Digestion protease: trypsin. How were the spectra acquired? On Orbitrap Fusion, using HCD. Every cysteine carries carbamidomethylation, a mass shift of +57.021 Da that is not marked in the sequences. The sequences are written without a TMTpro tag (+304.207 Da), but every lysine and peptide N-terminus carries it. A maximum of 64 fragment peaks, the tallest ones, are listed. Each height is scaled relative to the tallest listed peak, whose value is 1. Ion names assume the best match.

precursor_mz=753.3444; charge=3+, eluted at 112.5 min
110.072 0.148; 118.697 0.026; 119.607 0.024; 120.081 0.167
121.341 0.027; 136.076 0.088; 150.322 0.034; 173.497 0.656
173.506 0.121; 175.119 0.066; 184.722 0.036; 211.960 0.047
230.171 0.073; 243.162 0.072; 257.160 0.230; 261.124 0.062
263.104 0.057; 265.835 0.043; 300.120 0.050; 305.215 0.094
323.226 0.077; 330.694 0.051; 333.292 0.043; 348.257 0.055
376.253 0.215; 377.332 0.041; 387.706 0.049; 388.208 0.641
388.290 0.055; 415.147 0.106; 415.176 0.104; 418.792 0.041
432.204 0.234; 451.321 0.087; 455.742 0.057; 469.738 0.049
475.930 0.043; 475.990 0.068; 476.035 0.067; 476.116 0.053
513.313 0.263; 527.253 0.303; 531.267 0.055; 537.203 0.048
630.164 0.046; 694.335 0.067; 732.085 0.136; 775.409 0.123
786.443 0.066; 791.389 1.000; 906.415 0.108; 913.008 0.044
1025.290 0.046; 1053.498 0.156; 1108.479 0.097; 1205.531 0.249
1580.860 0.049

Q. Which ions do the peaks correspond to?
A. 175.119 y1 +R | 432.204 y3 +PC | 531.267 y4 +V | 694.335 y5 +Y | 791.389 y6 +P | 906.415 y7 +D | 1108.479 y9 +SD | 1205.531 y10 +P | 376.253 b1 +A | 513.313 b2 +H | 257.160 b2(2+) | 330.694 b3(2+) +F | 775.409 b4 +D | 388.208 b4(2+) | 469.738 b5(2+) +Y | 1053.498 b6 +D | 527.253 b6(2+) | 415.176 y3-NH3 | 348.257 a1 | 261.124 internal PY | 263.104 internal FD | 300.120 internal DPS | 415.147 internal DPSD | 110.072 immonium H | 120.081 immonium F | 136.076 immonium Y | 305.215 whole tag

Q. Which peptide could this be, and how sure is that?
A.
  AHFDYDPSDDPYVPCR, probability 0.99

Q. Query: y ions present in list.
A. y1, y3, y4, y5, y6, y7, y9 and y10.

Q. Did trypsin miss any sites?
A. Count: 0.

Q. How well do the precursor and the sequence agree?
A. From the calculated m/z, 753.3430, an error of +1.9 ppm follows.